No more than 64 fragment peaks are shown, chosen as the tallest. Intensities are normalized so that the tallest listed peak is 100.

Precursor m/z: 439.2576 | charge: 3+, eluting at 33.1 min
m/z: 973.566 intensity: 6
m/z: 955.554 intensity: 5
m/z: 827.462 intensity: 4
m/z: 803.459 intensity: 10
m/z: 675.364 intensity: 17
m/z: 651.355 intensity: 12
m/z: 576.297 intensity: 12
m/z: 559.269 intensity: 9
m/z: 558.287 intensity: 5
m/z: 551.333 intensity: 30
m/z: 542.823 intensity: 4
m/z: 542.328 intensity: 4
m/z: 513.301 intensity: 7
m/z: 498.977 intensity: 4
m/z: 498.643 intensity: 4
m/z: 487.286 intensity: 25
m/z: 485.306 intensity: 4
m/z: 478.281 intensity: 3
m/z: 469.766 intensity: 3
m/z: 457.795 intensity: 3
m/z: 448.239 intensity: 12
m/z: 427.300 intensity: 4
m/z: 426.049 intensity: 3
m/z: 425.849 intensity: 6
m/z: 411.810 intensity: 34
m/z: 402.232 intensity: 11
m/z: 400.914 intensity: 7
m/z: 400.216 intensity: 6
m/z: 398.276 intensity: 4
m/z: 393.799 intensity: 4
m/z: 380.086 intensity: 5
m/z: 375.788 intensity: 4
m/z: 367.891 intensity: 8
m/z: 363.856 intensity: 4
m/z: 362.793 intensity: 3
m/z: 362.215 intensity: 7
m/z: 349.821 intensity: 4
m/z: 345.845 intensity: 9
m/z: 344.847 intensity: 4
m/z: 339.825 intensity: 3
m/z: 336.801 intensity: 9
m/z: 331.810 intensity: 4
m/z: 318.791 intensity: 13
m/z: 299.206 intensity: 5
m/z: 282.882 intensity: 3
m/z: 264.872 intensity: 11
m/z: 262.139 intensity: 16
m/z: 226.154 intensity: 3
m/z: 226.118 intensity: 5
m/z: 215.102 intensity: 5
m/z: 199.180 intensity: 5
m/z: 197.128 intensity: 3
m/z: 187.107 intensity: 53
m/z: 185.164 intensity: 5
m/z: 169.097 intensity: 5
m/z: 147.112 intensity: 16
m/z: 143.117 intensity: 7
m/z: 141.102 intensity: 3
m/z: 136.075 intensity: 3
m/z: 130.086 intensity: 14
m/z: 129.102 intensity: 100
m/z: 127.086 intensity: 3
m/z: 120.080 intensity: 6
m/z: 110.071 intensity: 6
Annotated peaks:
y1 147.11
y2 262.14
y4 448.24
y5 576.30
y6 675.36
y7 803.46
y7++ 402.23
y9 973.57
y9++ 487.29
y10++ 551.33
y10+++ 367.89
y11+++ 400.91
b2 215.10
b4 400.22
b5 513.30
b9 955.55
b9++ 478.28
y1-H2O 129.10
y1-NH3 130.09
y5-H2O 558.29
y5-NH3 559.27
y10-H2O++ 542.33
y10-NH3++ 542.82
b9-NH3++ 469.77
a2 187.11
a5 485.31
int. KGI 299.21
int. VKGI 398.28
int. KGIK 427.30
Interpretation: DVKGIKVQSVDK - firm
Modifications: none
Molecular formula: C57H102N16O19
Calculated mass: 1314.7507 Da
Precursor error: +0.2 ppm
Cleavages seen: 11 of 11
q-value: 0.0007
Observed mass: 1314.751 Da

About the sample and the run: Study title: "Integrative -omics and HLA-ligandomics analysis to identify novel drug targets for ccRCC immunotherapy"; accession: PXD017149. In terms of species, the sample is from Homo sapiens. Sample conditions: material: tumor tissue; clinical group: clear cell renal cell carcinoma; extract: HLA class II peptides (Tü39 and L243 immunoprecipitation). Peptides analyzed as is, no protease digest. Acquisition: HCD on LTQ Orbitrap.